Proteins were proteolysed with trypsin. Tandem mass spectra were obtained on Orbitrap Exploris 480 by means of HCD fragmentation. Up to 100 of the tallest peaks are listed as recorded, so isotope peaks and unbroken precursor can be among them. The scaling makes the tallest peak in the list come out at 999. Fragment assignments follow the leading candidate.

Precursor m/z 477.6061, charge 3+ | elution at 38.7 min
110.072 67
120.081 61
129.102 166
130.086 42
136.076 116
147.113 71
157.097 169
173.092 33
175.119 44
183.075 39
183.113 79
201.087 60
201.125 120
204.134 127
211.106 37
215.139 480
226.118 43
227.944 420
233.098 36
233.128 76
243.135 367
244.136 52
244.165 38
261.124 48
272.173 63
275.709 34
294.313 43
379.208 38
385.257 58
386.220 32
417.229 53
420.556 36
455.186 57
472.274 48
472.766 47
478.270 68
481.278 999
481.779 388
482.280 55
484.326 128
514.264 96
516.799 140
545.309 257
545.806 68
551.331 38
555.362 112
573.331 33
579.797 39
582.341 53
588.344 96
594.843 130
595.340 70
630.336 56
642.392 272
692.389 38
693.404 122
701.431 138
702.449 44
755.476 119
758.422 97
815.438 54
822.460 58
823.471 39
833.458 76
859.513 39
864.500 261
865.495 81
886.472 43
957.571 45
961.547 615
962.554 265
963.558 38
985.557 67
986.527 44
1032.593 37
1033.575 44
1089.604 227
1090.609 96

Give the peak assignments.
147.113	y1
204.134	y2
588.344	y5
701.431	y6
864.500	y7
961.547	y8
481.278	y8++
1032.593	y9
516.799	y9++
1089.604	y10
545.309	y10++
594.843	y11++
243.135	b2
129.102	y1-H2O
130.086	y1-NH3
472.274	y8-H2O++
472.766	y8-NH3++
215.139	a2
157.097	int. VG
226.118	int. GAP
233.128	int. PY-CO
261.124	int. PY
758.422	int. PYLRVE
136.076	Y immonium
244.136	b2 iso1
481.779	y8++ iso1
482.280	y8++ iso2
545.806	y10++ iso1
595.340	y11++ iso1
865.495	y7 iso1
962.554	y8 iso1
963.558	y8 iso2
1090.609	y10 iso1

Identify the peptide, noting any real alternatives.
LEVGAPYLRVEGK - 99%